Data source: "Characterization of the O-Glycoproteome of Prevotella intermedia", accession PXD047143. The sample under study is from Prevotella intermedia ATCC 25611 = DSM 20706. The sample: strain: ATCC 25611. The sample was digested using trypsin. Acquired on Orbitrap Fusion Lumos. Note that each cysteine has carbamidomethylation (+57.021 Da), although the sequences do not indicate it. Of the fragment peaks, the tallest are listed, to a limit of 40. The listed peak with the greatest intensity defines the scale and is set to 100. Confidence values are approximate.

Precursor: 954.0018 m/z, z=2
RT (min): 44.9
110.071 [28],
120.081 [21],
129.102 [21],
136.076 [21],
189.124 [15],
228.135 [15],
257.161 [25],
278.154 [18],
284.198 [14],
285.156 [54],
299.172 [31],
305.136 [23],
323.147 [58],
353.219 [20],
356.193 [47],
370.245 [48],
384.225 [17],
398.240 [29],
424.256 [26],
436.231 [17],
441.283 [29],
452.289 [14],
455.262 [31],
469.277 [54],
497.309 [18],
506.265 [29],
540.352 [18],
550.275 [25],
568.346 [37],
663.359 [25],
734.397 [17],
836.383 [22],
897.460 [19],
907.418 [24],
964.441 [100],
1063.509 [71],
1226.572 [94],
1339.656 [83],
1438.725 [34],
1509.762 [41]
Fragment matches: y2 278.154; y4 506.265; y7 836.383; y8 907.418; y9 964.441; y10 1063.509; y11 1226.572; y12 1339.656; y13 1438.725; y14 1509.762; y18^2 897.460; b4 299.172; b5 398.240; b6 469.277; b7 568.346; y1-18 129.102; a5 370.245; a6 441.283; a7 540.352; internal-GVA 228.135; internal-AVL 284.198; internal-AGGV 285.156; imm Y 136.076
Sequence: LAGGVAVLYVGANSEVEMK [very high]
Monoisotopic mass: 1905.9870 Da; Explained intensity: 68%; Backbone bonds with an ion: 12 of 18; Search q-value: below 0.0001; Residues whose order the peaks leave open: A2-G4, N13-E15, V16-E17, M18-K19